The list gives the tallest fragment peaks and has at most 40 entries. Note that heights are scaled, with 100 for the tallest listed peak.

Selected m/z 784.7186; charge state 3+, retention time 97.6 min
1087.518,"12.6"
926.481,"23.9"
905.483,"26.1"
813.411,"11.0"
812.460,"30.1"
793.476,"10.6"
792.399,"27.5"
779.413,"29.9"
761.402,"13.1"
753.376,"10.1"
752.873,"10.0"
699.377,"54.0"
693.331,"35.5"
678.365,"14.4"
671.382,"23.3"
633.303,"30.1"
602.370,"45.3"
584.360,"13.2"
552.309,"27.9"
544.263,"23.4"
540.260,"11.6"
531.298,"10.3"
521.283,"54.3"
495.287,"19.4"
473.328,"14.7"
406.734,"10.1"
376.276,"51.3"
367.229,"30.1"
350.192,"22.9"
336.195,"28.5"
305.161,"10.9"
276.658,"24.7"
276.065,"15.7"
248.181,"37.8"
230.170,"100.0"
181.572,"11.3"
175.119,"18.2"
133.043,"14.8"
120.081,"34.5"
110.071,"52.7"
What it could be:
1. (+229.16)-HQGFLC(+57.02)DC(+57.02)TVLVGDAQFR: 0.99
Formula: C99[13C]4H159N28[15N]O30S2; Theoretical neutral mass: 2351.1354 Da; Precursor error: -0.6 ppm; Share of listed intensity explained: 64%; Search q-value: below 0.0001; Source protein: Zinc finger and BTB domain-containing protein 18 (Zbtb18, Q9WUK6); Protein positions: 19-36; Protein's organism: Mus musculus; Order taken from the database: C6-D7, C8-V10, G13-D14, A15-F17
Explained peaks:
1087.518,"12.6" <b7>
926.481,"23.9" <?>
905.483,"26.1" <y8>
813.411,"11.0" <?>
812.460,"30.1" <b5>
793.476,"10.6" <?>
792.399,"27.5" <y7>
779.413,"29.9" <?>
761.402,"13.1" <?>
753.376,"10.1" <?>
752.873,"10.0" <?>
699.377,"54.0" <b4>
693.331,"35.5" <y6>
678.365,"14.4" <?>
671.382,"23.3" <a4>
633.303,"30.1" <?>
602.370,"45.3" <?>
584.360,"13.2" <?>
552.309,"27.9" <b3>
544.263,"23.4" <b7 2+>
540.260,"11.6" <?>
531.298,"10.3" <?>
521.283,"54.3" <y4>
495.287,"19.4" <b2>
473.328,"14.7" <?>
406.734,"10.1" <b5 2+>
376.276,"51.3" <?>
367.229,"30.1" <b1>
350.192,"22.9" <b4 2+>
336.195,"28.5" <?>
305.161,"10.9" <y2-NH3>
276.658,"24.7" <b3 2+>
276.065,"15.7" <internal-C(+57.02)D>
248.181,"37.8" <?>
230.170,"100.0" <cleaved tag>
181.572,"11.3" <?>
175.119,"18.2" <y1>
133.043,"14.8" <imm C(cam)>
120.081,"34.5" <imm F>
110.071,"52.7" <imm H>

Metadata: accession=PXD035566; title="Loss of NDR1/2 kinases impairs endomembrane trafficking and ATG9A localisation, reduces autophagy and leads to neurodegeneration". This one is from Mus musculus. Experimental condition: strain: C57BL/6J background; material: hippocampus; time: postnatal day 20; extract: total proteome (phospho-enrichment flow-through), high-pH reversed-phase fraction; tmt mix: 5 control and 5 Ndr1/2 double knockout hippocampi; fraction: high-pH fraction 4. Protease: trypsin. MS2 spectra: HCD, acquired on Orbitrap Eclipse.